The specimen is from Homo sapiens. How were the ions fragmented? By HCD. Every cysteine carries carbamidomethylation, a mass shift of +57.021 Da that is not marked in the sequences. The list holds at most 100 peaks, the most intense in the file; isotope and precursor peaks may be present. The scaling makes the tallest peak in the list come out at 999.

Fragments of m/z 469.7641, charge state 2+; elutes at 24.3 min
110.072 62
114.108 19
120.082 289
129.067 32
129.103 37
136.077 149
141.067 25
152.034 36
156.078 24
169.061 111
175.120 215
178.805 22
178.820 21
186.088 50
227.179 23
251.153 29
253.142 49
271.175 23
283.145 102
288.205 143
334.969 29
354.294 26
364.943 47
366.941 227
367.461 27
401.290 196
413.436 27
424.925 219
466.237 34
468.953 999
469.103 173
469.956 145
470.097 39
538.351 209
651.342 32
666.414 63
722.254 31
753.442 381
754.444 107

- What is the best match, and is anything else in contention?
  GQSQHLIR
Certainty: 99%
Close rivals: -

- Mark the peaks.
  175.120 y1+ | 288.205 y2+ | 401.290 y3+ | 538.351 y4+ | 666.414 y5+ | 753.442 y6+ | 186.088 b2+ | 271.175 y2-NH3+ | 169.061 b2-NH3+ | 227.179 int(LI) | 251.153 int(HL) | 110.072 imm(H) | 754.444 y6+ isotope